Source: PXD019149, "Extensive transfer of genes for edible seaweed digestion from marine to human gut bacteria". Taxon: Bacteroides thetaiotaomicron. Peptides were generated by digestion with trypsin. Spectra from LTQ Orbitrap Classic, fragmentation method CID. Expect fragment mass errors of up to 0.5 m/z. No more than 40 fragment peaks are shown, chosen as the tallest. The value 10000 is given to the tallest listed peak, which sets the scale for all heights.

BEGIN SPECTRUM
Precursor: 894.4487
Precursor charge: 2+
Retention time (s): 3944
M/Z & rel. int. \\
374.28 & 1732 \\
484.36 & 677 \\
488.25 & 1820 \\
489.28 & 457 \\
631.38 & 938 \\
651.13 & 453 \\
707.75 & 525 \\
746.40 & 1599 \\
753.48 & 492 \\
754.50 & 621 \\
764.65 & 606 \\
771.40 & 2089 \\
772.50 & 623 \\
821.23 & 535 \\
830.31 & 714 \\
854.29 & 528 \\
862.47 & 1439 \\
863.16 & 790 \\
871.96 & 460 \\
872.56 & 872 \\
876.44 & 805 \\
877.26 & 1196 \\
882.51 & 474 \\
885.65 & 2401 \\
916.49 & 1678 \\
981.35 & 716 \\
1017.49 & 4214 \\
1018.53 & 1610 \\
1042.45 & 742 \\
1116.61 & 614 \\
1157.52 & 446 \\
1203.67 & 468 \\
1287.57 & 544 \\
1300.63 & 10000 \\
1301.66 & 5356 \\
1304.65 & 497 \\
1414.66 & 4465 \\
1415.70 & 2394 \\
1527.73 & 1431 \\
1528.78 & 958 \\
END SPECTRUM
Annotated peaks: 484.36 -> y4, 631.38 -> y5, 746.40 -> y6, 916.49 -> y8, 1017.49 -> y9, 1116.61 -> y10, 1203.67 -> y11, 1300.63 -> y12, 1414.66 -> y13, 707.75 -> y13^2+, 1527.73 -> y14, 764.65 -> y14^2+, 374.28 -> b3, 488.25 -> b4, 771.40 -> b7, 872.56 -> b8, 1042.45 -> b10, 1157.52 -> b11, 1304.65 -> b12, 753.48 -> b7-H2O, 754.50 -> b7-NH3, 1287.57 -> b12-NH3, 885.65 -> p-H2O^2+, 489.28 -> b4 isotope, 772.50 -> b7 isotope, 1018.53 -> y9 isotope, 1301.66 -> y12 isotope, 1415.70 -> y13 isotope, 1528.78 -> y14 isotope
Best hit: M[Oxidation]ILNPSVTGLDFSYSK, almost certain
Elemental formula: C80H126N18O26S
Theoretical neutral mass: 1786.8811 Da
Share of listed intensity explained: 86%
Bonds covered: 10 of 15
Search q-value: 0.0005
Protein match: Outer membrane beta-barrel protein (DW011_16180, A0A0N7I9R7)
Protein's organism: Bacteroides thetaiotaomicron
Precursor neutral mass: 1786.883 Da